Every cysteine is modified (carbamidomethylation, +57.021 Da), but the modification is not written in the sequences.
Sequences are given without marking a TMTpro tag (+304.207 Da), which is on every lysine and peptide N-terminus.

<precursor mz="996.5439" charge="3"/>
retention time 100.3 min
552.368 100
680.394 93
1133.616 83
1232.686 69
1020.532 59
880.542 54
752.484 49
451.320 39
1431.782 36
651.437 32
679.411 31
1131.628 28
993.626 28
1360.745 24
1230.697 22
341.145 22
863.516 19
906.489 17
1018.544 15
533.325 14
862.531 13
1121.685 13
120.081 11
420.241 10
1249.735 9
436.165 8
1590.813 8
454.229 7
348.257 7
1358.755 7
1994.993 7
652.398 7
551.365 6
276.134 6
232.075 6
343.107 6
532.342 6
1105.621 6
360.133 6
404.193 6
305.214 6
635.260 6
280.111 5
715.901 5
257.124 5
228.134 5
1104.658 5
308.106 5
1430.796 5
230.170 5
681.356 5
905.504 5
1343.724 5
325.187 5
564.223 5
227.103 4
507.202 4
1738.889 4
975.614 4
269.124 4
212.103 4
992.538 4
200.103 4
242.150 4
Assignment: N[Deamidated]LFPENLVQACFQQIQTVTK
Confidence: confident
PTMs: deamidation on N1 | Molecular formula: C122[13C]14H217N29[15N]4O39S | Calculated monoisotopic mass: 2986.6083 Da | Precursor error: +0.5 ppm | Matched intensity: 84% | Cleavages seen: 17 of 19 | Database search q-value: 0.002 | Measured neutral mass: 2986.610 Da | Stretches of unproven order: P4-E5, C11-F12
Identified fragments: 451.320 = y1; 552.368 = y2; 651.437 = y3; 752.484 = y4; 880.542 = y5; 993.626 = y6; 1121.685 = y7; 1249.735 = y8; 420.241 = b1; 533.325 = b2; 680.394 = b3; 906.489 = b5; 1020.532 = b6; 1133.616 = b7; 1232.686 = b8; 1360.745 = b9; 1431.782 = b10; 1738.889 = b12; 1994.993 = b14; 862.531 = y5-18; 863.516 = y5-17; 975.614 = y6-18; 1104.658 = y7-17; 1343.724 = b9-17; 652.398 = a3; 992.538 = a6; 1105.621 = a7; 200.103 = int QA; 227.103 = int PE; 228.134 = int NL; 232.075 = int AC; 242.150 = int QI; 257.124 = int QQ; 276.134 = int FQ; 280.111 = int CF-28; 308.106 = int CF; 341.145 = int PEN; 360.133 = int QAC; 404.193 = int FQQ; 436.165 = int CFQ; 454.229 = int PENL; 507.202 = int QACF; 564.223 = int CFQQ; 681.356 = int PENLVQ; 120.081 = imm(F); 305.214 = whole tag

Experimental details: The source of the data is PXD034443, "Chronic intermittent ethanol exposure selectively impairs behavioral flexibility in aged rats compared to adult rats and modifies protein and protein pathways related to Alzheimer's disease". Biological source: Rattus norvegicus. Conditions of this sample: material: hippocampus; time: aged (70 weeks old at start); tmt mix: ethanol gavage and water gavage rats; fraction: 11. Cleaved with trypsin. Spectra from Q Exactive HF.